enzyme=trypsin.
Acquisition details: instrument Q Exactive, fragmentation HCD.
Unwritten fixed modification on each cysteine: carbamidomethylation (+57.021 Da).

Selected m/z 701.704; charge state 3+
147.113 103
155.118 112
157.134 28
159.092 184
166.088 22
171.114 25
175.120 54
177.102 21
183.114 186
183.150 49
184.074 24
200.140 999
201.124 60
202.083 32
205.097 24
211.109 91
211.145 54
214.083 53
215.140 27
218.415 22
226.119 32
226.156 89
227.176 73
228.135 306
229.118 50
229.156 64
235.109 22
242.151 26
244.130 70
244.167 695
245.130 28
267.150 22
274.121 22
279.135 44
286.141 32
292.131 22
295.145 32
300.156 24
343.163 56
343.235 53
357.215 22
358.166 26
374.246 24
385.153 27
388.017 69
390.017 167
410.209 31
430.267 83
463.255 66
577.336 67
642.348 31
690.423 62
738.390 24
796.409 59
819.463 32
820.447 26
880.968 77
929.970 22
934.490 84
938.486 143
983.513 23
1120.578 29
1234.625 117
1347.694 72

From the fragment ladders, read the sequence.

The 3+ precursor ion, m/z 701.704, has neutral mass 2102.090 Da.

y series read C-terminus first; origin at water plus a proton (19.018):
y1 147.113: +128.095 = K
y2 244.167: +97.054 = P
y3 343.235: +99.068 = V
y4 430.267: +87.032 = S
y5 577.336: +147.069 = F
y6 690.423: +113.087 = L/I
y7 819.463: +129.040 = E
y8 934.490: +115.027 = D
y9 1120.578: +186.088 = W
y10 1234.625: +114.047 = N
y11 1347.694: +113.069 = L/I
MH+ - last y ion: 755.40 = a gap (residues unknown)

The b series is read from the N-terminus and starts from a proton (1.007):
b2 228.135: +227.128 = a gap consistent with A + R, or L/I + N, or Q + V
b3 343.163: +115.028 = D
b? 983.513: +640.350 = a gap (residues unknown)

b 343.163 plus y 1347.694 differs from the neutral mass plus two protons by 413.25 = a gap (residues unknown)

From these steps alone: <227.128>D<413.25>LNWDELFSVPK. Leu and Ile weigh the same, so both are written L.

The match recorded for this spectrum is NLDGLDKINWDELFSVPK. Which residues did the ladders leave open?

- NL: calculated 227.127, observed 227.128
- GLDK: calculated 413.227, observed 413.25
The peptide's calculated mass is 2102.068 Da.

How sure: confident
Interpreted peaks:
y1: 147.113
immonium W: 159.092
internal GL: 171.114
a2: 200.140
internal LD-CO: 201.124
b2-NH3: 211.109
y2-H2O: 226.156
b2: 228.135
internal LD: 229.118
internal FS: 235.109
internal DK: 244.130
y2: 244.167
internal LDG: 286.141
b3: 343.163
y3: 343.235
internal LDK: 357.215
y4: 430.267
y5: 577.336
y6: 690.423
y7: 819.463
y15++: 880.968
y16-NH3++: 929.970
y8: 934.490
y16++: 938.486
b9: 983.513
y9: 1120.578
y10: 1234.625
y11: 1347.694